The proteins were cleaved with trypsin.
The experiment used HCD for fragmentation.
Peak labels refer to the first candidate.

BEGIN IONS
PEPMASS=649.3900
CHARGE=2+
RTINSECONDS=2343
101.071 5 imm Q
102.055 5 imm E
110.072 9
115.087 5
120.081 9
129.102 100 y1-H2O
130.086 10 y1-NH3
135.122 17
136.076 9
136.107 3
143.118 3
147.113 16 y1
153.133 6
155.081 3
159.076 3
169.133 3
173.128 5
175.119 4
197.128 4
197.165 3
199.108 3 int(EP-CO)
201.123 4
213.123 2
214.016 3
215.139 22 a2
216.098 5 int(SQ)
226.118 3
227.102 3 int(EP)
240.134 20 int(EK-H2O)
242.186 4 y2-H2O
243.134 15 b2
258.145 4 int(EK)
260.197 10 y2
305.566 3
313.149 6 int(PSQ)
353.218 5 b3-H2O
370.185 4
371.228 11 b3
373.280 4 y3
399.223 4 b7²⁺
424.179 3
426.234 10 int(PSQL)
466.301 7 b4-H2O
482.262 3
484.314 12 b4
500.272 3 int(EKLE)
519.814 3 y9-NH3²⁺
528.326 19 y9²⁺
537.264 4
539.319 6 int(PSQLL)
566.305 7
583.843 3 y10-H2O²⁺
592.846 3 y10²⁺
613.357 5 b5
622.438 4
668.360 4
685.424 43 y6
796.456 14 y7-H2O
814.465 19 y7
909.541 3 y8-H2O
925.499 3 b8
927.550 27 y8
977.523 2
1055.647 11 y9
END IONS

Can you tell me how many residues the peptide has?
11 amino acid residues.

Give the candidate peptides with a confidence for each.
IEKLEPSQLLK
Confidence: secure, 99%

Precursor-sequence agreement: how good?
Computed m/z 649.3899, giving +0.1 ppm error.

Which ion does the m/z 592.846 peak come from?
m/z 592.846 represents y10²⁺, namely the last 10 residues (EKLEPSQLLK), charge 2+.

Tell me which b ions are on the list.
b2, b3, b4, b5, b7 and b8.